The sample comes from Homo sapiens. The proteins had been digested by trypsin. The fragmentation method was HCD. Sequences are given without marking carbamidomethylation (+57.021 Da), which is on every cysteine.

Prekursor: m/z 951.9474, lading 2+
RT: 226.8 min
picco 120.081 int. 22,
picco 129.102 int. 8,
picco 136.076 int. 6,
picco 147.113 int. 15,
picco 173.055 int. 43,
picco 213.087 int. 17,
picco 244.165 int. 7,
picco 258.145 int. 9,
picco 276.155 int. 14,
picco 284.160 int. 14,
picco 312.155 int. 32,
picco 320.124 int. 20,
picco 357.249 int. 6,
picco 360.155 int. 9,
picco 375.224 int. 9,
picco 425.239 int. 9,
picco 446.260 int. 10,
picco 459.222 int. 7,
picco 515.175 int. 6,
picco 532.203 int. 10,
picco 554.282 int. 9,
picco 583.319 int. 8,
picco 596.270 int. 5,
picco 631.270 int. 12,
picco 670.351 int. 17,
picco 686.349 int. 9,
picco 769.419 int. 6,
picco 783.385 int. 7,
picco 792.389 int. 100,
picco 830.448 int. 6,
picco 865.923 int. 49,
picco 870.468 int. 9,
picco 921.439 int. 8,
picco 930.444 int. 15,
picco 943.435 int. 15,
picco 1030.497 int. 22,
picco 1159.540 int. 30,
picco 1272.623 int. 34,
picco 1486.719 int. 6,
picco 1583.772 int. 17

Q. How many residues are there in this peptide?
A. Residues: 16.

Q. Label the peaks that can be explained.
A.
immonium F	120.081
y1-18	129.102
y1	147.113
b1	173.055
internal PD	213.087
y2-18	258.145
y2	276.155
internal PDV	312.155
b2	320.124
internal FPD	360.155
y3	375.224
internal PDVL	425.239
y4	446.260
internal FPDV	459.222
b4	532.203
internal PDVLE	554.282
y5	583.319
b5	631.270
y6	670.351
y12^2	686.349
y7	769.419
y14-18^2	783.385
y14^2	792.389
y15^2	865.923
y8	870.468
parent-17^2	943.435
y9	1030.497
y10	1159.540
y11	1272.623
y13	1486.719
y14	1583.772

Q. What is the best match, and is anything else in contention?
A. [Carbamyl]-EFPDVLECTVSHAVEK
Confidence: 99%

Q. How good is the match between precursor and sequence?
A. Computed m/z 951.9487, giving -1.4 ppm error.

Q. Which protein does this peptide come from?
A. Glutamate--cysteine ligase regulatory subunit (GCLM, P48507), residues 65 to 80.